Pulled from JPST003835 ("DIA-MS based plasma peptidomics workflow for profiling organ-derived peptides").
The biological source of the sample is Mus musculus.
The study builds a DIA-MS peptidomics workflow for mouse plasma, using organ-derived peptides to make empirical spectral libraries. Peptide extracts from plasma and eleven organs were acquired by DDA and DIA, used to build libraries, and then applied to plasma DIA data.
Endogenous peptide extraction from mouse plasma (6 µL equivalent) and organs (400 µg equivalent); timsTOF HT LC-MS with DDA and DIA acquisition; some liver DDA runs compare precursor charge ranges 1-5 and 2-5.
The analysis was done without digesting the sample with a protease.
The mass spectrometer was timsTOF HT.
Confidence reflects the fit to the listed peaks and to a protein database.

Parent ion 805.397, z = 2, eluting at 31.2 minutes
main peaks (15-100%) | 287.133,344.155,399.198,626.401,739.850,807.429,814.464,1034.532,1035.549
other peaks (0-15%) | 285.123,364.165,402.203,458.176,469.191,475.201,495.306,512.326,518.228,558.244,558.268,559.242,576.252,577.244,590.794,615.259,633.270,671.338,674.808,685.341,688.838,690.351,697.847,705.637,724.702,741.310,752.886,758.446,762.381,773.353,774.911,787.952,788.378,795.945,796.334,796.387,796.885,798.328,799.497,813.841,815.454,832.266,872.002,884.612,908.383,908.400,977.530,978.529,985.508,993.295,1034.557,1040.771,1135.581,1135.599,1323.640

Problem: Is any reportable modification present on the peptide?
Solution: No reportable modification.

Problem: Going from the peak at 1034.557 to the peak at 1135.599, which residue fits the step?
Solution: With a residue mass of 101.048, threonine (T) matches the gap of 101.042.

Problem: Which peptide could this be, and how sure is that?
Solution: SQAGMTGYGMPRQIL
Probability correct: 99%

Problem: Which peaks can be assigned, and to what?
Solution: b3 287.133, b4 344.155, b5-NH3 458.176, b5 475.201, internal PRQI 495.306, y4-NH3 512.326, b6-H2O 558.244, b6 576.252, b7-H2O 615.259, y5 626.401, b7 633.270, y13-H2O++ 688.838, y13++ 697.847, b14++ 739.850, y14-H2O++ 752.886, b8 796.334, p-H2O++ 796.387, p-NH3++ 796.885, y7 814.464, y8 977.530, y8 isotope 978.529, y9 1034.557, y10 1135.599, y12 1323.640